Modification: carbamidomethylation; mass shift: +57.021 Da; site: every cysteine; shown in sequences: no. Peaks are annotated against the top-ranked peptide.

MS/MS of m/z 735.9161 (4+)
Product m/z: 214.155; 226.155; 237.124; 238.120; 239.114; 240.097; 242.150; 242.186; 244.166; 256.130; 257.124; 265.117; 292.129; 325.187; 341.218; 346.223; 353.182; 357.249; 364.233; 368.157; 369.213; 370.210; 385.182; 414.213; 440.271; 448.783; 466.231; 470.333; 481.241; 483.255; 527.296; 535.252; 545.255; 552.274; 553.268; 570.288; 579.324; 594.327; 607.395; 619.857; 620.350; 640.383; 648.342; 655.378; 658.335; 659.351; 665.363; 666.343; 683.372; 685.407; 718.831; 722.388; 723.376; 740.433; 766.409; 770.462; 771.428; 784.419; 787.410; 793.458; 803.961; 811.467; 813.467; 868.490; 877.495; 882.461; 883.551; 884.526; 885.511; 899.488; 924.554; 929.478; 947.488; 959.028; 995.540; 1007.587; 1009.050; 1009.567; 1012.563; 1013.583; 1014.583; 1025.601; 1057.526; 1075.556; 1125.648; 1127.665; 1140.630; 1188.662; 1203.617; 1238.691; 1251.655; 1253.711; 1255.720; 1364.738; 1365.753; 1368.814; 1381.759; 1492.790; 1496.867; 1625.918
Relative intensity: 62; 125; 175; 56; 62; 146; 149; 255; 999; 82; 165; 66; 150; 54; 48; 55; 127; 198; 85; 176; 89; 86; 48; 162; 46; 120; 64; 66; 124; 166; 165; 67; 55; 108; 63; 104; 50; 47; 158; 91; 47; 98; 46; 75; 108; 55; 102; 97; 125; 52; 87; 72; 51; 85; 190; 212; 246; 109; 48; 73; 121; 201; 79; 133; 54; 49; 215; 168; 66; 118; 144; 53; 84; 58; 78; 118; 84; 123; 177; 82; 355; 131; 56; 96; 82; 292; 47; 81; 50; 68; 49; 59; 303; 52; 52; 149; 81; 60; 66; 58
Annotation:
mz,ion
244.166,y(2)
357.249,y(3)
470.333,y(4)
607.395,y(5)
770.462,y(6)
883.551,y(7)
1014.583,y(8)
1127.665,y(9)
1255.720,y(10)
1368.814,y(11)
1496.867,y(12)
1009.050,y(16)²⁺
242.186,b(2)
811.467,b(8)
924.554,b(9)
1025.601,b(10)
1188.662,b(11)
226.155,y(2)-H2O
1238.691,y(10)-NH3
619.857,y(10)-NH3²⁺
868.490,y(14)-NH3²⁺
793.458,b(8)-H2O
1007.587,b(10)-H2O
238.120,internal PGT-H2O
256.130,internal PGT
364.233,internal HII
369.213,internal PGTL
370.210,internal QQI
385.182,internal QQQ
414.213,internal LYH
483.255,internal PGTLN
527.296,internal LYHI
545.255,internal MLYH
570.288,internal PGTLNS
Ranking:
* LKPGTLNSLTYQQQIQLMLYHIIPK, probability 99%
Explained intensity: 49%
Order not fixed by the main ion series: L1-K2, P3-S8, P24-K25

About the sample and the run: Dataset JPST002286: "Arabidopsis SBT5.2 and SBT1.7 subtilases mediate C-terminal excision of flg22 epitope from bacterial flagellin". Recorded for this sample: organism: Arabidopsis thaliana; strain: Columbia; material: native 2D gel piece of submerged culture medium; genotype: wild type; medium: B5 liquid medium with 1% sucrose; extract: in-gel Lys-C/trypsin digest; in-gel activity: highest active spot. Digestion was done with trypsin. Fragmentation was carried out by HCD, with Q Exactive as the instrument.